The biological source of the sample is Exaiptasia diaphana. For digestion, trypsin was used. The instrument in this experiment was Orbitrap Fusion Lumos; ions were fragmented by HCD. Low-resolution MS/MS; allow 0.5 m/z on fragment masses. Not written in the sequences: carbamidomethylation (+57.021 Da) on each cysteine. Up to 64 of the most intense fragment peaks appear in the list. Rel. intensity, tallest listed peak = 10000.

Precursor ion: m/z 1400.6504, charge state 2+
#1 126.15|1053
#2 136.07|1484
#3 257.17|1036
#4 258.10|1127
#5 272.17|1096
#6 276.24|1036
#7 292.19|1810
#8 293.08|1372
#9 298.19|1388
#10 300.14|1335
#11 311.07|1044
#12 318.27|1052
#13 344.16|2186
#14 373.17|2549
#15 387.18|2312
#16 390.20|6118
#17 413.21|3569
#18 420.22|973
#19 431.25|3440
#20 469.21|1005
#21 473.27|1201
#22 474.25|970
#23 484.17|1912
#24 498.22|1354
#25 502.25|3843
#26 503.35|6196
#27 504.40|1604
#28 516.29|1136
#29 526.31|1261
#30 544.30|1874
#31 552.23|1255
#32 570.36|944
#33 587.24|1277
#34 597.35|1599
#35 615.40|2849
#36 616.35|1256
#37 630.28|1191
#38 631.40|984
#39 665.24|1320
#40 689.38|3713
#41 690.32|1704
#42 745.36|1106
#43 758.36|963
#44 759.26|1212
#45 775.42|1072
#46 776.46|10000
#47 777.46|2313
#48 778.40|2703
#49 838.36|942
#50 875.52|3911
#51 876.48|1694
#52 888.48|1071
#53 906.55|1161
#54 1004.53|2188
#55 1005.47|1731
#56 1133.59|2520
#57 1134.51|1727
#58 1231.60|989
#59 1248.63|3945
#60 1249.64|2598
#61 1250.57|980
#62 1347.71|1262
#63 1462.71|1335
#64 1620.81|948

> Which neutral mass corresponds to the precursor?
Multiplying (m/z − 1.00728) by 2 gives a neutral mass of 2799.286 Da.

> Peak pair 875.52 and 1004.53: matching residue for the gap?
Difference 129.01, in line with glutamate (E) (residue mass 129.04).

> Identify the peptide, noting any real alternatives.
LDDSLAYQQFSANVDEEVSWINEK, probability 99%

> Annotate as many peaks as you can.
y_2 +EK = 276.24; y_3 +N = 390.20; y_4 +I = 503.35; y_5 +W = 689.38; y_6 +S = 776.46; y_7 +V = 875.52; y_8 +E = 1004.53; y_9 +E = 1133.59; y_10 +D = 1248.63; y_11 +V = 1347.71; b_3 +LDD = 344.16; b_4 +S = 431.25; b_5 +L = 544.30; b_6 +A = 615.40; b_7 +Y = 778.40; b_8 +Q = 906.55; y_2-H2O = 258.10; y_3-NH3 = 373.17; y_10-NH3 = 1231.60; b_4-H2O = 413.21; b_5-H2O = 526.31; b_6-H2O = 597.35; b_8-H2O = 888.48; a_5 = 516.29; immonium Y = 136.07; y_4 13C = 504.40; b_6 13C = 616.35; y_5 13C = 690.32; y_6 13C = 777.46; y_7 13C = 876.48; y_8 13C = 1005.47; y_9 13C = 1134.51; y_10 13C = 1249.64